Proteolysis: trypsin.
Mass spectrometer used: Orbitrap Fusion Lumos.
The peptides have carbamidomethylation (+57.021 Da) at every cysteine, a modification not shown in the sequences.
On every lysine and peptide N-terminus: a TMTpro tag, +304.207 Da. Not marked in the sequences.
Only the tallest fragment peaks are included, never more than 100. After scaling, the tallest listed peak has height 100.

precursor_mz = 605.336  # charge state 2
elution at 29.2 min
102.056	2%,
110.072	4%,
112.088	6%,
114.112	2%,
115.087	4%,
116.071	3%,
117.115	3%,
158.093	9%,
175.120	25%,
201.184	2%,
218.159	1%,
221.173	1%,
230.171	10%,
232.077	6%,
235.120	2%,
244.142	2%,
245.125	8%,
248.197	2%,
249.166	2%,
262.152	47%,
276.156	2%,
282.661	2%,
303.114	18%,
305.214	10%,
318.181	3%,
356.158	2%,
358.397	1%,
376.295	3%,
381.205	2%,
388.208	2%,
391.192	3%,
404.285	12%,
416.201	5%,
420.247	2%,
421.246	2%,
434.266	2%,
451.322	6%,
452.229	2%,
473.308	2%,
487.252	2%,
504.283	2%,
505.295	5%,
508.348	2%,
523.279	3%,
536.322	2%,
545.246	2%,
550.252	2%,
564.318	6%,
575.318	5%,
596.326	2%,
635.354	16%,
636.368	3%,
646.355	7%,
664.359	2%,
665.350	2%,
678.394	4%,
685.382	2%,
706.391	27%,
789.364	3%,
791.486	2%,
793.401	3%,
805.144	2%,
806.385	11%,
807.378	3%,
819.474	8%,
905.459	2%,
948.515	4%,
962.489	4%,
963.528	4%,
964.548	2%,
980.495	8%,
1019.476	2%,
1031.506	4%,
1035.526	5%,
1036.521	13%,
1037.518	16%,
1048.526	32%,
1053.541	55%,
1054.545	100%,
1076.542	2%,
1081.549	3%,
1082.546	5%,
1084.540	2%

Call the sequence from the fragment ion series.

In neutral form, the 2+ precursor at m/z 605.336 has a mass of 1208.657 Da.

y ladder (C-terminus first), start = water + proton (19.018):
y1 175.120: +156.102 = R
y2 262.152: +87.032 = S
y3 391.192: +129.040 = E
y4 504.283: +113.091 = L/I
y5 575.318: +71.035 = A
y6 646.355: +71.037 = A
y7 806.385: +160.030 = C(+57.02)
Beyond the last y ion, up to the whole peptide (MH+): 403.28 = V with the terminal +304.21

b ions in order from the N-terminus, measured from a proton (1.007):
b1 404.285: +403.278 = V with the terminal +304.21
b2 564.318: +160.033 = C(+57.02)
b3 635.354: +71.036 = A
b4 706.391: +71.037 = A
b5 819.474: +113.083 = L/I
b6 948.515: +129.041 = E
From the last b ion to the whole peptide (MH+ - H2O): 243.14 = a gap, perhaps R + S

The match is the peptide VCAALESR. Its calculated mass is 1208.651 Da. Note that the steps do not separate L from I.

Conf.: 0.99
Peak identities: imm(E) = 102.06 | imm(R-NH3) = 112.09 | y1-NH3 = 158.09 | y1 = 175.12 | y2-H2O = 244.14 | y2-NH3 = 245.13 | y2 = 262.15 | int CAA = 303.11 | intact tag = 305.21 | y3 = 391.19 | b1 = 404.29 | int CAAL = 416.20 | y4-NH3 = 487.25 | y4 = 504.28 | a2 = 536.32 | b2 = 564.32 | y5 = 575.32 | parent-H2O++ = 596.33 | b3 = 635.35 | y6 = 646.36 | a4 = 678.39 | b4 = 706.39 | y7-NH3 = 789.36 | a5 = 791.49 | y7 = 806.39 | b5 = 819.47 | b6 = 948.52